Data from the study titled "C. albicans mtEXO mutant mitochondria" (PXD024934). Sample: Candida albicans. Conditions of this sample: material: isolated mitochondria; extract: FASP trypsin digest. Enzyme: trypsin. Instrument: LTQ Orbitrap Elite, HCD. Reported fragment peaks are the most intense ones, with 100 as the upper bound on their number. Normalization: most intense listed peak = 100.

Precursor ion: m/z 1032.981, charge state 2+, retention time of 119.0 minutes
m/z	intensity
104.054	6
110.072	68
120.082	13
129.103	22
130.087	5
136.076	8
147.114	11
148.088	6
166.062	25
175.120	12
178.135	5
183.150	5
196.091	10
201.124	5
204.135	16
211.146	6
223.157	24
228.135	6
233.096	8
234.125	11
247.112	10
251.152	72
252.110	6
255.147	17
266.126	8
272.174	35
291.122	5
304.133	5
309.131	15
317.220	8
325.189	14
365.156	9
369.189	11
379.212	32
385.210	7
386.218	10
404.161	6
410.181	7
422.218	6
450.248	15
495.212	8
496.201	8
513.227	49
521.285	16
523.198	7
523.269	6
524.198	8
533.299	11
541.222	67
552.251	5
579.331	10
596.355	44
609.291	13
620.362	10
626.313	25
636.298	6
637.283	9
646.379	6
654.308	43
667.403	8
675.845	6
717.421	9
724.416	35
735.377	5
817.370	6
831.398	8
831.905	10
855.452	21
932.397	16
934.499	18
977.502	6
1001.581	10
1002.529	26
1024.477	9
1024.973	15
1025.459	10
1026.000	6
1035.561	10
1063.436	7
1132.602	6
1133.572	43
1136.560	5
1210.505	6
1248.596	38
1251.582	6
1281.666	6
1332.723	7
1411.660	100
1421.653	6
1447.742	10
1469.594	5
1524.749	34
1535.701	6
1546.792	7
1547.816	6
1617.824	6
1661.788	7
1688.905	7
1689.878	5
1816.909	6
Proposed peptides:
* MTGNHIYDMFMGAPLNPR	99%
PTMs: none | Formula: C90H137N25O25S3 | Theoretical neutral mass: 2063.9380 Da | Protein match: Delta(24(24(1)))-sterol reductase (ERG4, A0A1D8PJ25) | Protein's organism: Candida albicans | Neutral mass: 2063.947 Da
Identified fragments:
* 175.120 = y1 +R
* 272.174 = y2 +P
* 386.218 = y3 +N
* 596.355 = y5 +PL
* 667.403 = y6 +A
* 724.416 = y7 +G
* 855.452 = y8 +M
* 1002.529 = y9 +F
* 1133.572 = y10 +M
* 1248.596 = y11 +D
* 1411.660 = y12 +Y
* 1524.749 = y13 +I
* 1661.788 = y14 +H
* 831.398 = y14++
* 233.096 = b2 +MT
* 404.161 = b4 +GN
* 541.222 = b5 +H
* 654.308 = b6 +I
* 817.370 = b7 +Y
* 932.397 = b8 +D
* 1063.436 = b9 +M
* 1210.505 = b10 +F
* 1469.594 = b13 +MGA
* 255.147 = y2-NH3
* 369.189 = y3-NH3
* 579.331 = y5-NH3
* 524.198 = b5-NH3
* 636.298 = b6-H2O
* 637.283 = b6-NH3
* 513.227 = a5
* 626.313 = a6
* 1024.477 = p-NH3++
* 183.150 = PL-CO internal
* 211.146 = PL internal
* 223.157 = HI-CO internal
* 228.135 = LN internal
* 251.152 = HI internal
* 252.110 = NH internal
* 309.131 = GNH internal
* 325.189 = PLN internal
* 410.181 = TGNH internal
* 422.218 = GNHI internal
* 104.054 = imm(M)
* 110.072 = imm(H)
* 120.082 = imm(F)
* 136.076 = imm(Y)
* 831.905 = y14++ 13C
* 1024.973 = p-NH3++ 13C